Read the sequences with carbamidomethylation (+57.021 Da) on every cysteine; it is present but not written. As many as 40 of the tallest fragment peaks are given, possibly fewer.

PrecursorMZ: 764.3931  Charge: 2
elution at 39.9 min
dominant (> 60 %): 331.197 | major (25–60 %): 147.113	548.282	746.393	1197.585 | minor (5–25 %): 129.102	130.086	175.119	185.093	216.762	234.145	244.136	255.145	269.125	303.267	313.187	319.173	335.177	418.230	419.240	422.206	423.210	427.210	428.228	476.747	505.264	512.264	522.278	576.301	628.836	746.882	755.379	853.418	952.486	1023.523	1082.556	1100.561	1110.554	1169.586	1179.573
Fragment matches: y1 147.113 | y2 234.145 | y3 331.197 | y4 418.230 | y5 505.264 | y6 576.301 | y12 1100.561 | y13^2 628.836 | b4 428.228 | b9 853.418 | b9^2 427.210 | b10 952.486 | b10^2 476.747 | b11 1023.523 | b11^2 512.264 | b12 1110.554 | b13 1197.585 | y1-18 129.102 | y1-17 130.086 | y3-18 313.187 | y12-18 1082.556 | b13-18 1179.573 | a13 1169.586 | parent-18^2 755.379 | internal-SP 185.093
Likeliest peptide: AAERPGEAAVASSPSK [very high]
Share of listed intensity explained: 68%; Bonds covered: 9 of 15; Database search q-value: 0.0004; Source protein: Myristoylated alanine-rich C-kinase substrate (MARCKS, P29966); Organism: Homo sapiens; Cleavage: one end was not made by the enzyme; Stretches of unproven order: A1-E3, P5-A9

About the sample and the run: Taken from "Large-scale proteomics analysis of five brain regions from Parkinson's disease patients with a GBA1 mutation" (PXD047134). The biological material was derived from Homo sapiens. Sample details: material: brain tissue; clinical group: control. The proteins underwent trypsin digestion. The mass spectrometer used was Q Exactive HF, with HCD as the fragmentation method.